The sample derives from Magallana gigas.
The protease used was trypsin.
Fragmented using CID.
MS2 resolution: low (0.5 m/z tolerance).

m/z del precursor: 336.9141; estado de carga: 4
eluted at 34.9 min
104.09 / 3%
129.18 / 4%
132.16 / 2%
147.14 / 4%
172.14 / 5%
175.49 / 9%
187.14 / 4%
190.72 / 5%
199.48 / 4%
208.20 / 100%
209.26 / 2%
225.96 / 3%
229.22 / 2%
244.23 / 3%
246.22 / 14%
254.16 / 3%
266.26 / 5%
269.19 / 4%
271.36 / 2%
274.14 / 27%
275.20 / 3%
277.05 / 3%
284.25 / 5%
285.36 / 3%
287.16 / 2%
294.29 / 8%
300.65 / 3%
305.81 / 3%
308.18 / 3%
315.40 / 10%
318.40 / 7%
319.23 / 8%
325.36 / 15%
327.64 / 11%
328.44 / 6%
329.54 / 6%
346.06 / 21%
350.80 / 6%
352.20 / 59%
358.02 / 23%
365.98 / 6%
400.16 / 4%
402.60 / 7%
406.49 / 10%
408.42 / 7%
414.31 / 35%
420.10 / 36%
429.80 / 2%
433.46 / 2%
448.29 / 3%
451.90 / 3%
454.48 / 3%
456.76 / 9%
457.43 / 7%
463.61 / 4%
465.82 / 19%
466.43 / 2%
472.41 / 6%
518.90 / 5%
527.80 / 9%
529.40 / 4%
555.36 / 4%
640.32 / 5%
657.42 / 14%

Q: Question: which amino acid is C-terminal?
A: K = lysine.

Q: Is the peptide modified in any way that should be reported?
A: No reportable modification.

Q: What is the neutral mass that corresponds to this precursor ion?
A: 1343.627 Da, found by subtracting 1.00728 from the m/z and multiplying the difference by 4.

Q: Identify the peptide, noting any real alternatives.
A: SWQDKIGDMHK
Assignment confidence: secure, 99%

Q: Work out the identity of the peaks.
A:
| m/z | ion |
|---|---|
| 208.20 | y3++ |
| 420.10 | y10+++ |
| 274.14 | b2 |
| 358.02 | y9+++ |
| 465.82 | b8++ |
| 246.22 | a2 |
| 315.40 | y8+++ |
| 456.76 | b8-H2O++ |
| 284.25 | y2 |
| 147.14 | y1 |
| 104.09 | Imm-M |

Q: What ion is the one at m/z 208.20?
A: m/z 208.20 = y3++; the last 3 residues (MHK), charge 2+.

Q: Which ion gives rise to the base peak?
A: m/z 208.20 is due to y3++, that is, the last 3 residues (MHK), charge 2+.